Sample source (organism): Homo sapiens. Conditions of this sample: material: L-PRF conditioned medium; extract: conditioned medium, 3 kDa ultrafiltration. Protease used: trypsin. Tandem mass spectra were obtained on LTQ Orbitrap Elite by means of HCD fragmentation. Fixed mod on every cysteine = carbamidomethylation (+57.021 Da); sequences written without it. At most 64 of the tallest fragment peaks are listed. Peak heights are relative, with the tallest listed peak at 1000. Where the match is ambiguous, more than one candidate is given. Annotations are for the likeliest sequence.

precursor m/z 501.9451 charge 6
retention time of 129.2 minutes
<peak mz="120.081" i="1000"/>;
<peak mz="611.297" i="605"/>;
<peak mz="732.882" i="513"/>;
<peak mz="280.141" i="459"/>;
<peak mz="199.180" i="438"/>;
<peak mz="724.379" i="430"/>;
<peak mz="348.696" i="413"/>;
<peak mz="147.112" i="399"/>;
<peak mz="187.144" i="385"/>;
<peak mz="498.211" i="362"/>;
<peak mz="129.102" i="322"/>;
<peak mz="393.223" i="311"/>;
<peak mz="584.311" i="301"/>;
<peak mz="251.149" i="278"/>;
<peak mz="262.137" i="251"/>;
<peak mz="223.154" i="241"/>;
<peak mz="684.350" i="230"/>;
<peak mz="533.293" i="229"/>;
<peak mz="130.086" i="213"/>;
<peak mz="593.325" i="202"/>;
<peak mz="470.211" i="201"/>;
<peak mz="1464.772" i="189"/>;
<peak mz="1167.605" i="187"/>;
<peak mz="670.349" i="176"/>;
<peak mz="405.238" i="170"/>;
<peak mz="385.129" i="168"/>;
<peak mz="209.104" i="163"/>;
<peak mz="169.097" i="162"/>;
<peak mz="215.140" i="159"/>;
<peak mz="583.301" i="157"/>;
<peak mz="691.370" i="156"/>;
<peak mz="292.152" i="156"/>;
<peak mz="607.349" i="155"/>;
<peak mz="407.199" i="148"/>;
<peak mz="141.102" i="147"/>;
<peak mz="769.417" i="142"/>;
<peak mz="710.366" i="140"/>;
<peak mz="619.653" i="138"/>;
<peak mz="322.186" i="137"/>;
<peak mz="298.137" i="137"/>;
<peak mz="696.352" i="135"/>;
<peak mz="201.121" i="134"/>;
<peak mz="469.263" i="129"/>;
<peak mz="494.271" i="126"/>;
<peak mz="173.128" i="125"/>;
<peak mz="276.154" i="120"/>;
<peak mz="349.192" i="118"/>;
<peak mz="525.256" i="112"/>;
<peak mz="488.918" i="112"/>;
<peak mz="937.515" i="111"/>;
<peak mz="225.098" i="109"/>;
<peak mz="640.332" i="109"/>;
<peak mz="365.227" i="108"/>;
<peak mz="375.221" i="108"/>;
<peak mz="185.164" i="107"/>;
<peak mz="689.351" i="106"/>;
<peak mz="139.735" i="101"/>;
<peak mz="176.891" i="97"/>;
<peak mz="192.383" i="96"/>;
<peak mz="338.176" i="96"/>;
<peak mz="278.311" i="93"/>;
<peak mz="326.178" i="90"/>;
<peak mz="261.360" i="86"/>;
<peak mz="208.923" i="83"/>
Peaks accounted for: y1 (147.112), y2 (262.137), y3 (375.221), y5 (533.293), y6 (670.349), y7 (769.417), y9 (937.515), y9^2 (469.263), y11 (1167.605), y11^2 (584.311), y13^2 (684.350), y14 (1464.772), y14^2 (732.882), y14^3 (488.918), y18^3 (619.653), b5 (611.297), b6 (724.379), y1-H2O (129.102), y1-NH3 (130.086), y12-NH3^2 (640.332), a2 (199.180), a5 (583.301), int PA-CO (141.102), int PA (169.097), int LS-CO (173.128), int TL-CO (187.144), int LS (201.121), int AH (209.104), int TL (215.140), int HL-CO (223.154), int SH (225.098), int HL (251.149), int AAH (280.141), int PAE (298.137), int AHL (322.186), int SHC (385.129), int LAAH (393.223), int LSHC (498.211), imm(F) (120.081)
Proposed sequence: LLSHCLLVTLAAHLPAEFT[Dehydrated]PAVHASLDK
Match confidence: tentative, 40%
Not ruled out: anything else (tentative, 60%)
Measured neutral mass: 3005.627 Da